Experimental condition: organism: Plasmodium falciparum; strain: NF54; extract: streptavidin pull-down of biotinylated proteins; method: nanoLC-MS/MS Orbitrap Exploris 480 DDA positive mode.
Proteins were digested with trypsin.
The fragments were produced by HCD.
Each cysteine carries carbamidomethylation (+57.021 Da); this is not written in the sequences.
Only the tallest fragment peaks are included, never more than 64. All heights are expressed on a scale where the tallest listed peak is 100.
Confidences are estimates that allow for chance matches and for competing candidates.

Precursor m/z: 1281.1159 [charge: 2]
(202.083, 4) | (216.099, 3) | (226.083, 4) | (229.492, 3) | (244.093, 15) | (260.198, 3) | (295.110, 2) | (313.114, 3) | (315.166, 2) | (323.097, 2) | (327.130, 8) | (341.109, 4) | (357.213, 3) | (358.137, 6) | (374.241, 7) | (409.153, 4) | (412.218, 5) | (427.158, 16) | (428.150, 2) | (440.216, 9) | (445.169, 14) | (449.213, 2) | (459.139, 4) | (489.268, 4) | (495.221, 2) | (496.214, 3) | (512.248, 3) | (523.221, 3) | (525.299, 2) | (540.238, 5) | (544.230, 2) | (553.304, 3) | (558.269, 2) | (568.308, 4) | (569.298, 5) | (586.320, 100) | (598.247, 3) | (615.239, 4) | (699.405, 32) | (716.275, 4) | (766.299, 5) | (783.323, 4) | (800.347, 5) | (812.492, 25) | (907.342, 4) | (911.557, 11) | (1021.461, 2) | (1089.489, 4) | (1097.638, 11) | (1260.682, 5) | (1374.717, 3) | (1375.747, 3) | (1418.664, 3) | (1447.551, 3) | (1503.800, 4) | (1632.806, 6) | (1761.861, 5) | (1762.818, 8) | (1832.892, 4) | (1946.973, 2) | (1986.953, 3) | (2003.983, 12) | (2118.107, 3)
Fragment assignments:
y2 +LK	260.20
y3 +N	374.24
y4 +D	489.27
y5 +P	586.32
y6 +L	699.41
y7 +L	812.49
y8 +V	911.56
y9 +W	1097.64
y10 +Y	1260.68
y12 +EN	1503.80
y13 +E	1632.81
y14 +E	1761.86
y15 +A	1832.89
y16 +N	1946.97
y17 +G	2003.98
b2 +NE	244.09
b3 +N	358.14
b4 +S	445.17
b8	800.35
y3-17	357.21
y5-18	568.31
y5-17	569.30
y17-17	1986.95
b2-18	226.08
b3-17	341.11
b4-18	427.16
b5-18	540.24
b6-17	598.25
b8-17	783.32
b13-17	1447.55
a2	216.10
internal NS	202.08
internal NSI	315.17
internal PDN	327.13
internal LPDN	440.22
Suggested sequence: NENSIGNAEEENYWVLLPDNLK (99%)
Molecular formula: C112H169N29O40
Theoretical neutral mass: 2560.2082 Da
Matched intensity: 80%
Bond coverage: 18 of 21